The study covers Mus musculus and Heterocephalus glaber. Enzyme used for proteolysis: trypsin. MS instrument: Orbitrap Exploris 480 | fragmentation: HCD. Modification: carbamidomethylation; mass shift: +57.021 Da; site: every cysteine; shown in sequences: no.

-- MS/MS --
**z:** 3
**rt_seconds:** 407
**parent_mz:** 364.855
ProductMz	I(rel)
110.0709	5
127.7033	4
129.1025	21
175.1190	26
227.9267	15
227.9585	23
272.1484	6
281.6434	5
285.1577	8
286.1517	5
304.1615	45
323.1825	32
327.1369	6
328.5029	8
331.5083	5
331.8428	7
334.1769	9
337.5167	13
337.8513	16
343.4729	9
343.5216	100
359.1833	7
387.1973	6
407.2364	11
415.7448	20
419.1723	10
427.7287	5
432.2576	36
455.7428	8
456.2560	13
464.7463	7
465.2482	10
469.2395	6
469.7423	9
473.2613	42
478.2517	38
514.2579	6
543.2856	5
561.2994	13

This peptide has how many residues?
A total of 8 residues.

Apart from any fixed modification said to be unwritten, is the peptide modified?
Yes. Present: oxidation on M1.

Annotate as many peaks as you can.
mz,ion
175.1190,y(1)+
304.1615,y(2)+
432.2576,y(3)+
561.2994,y(4)+
415.7448,y(6)++
473.2613,y(7)++
419.1723,b(3)+
286.1517,y(2)-H2O+
543.2856,y(4)-H2O+
272.1484,y(4)-H2O++
407.2364,y(6)-NH3++
464.7463,y(7)-NH3++
343.5216,precursor-CH4SO+++
359.1833,precursor-NH3+++

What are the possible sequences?
- M[Oxidation]DRIEKER - near certain, 99%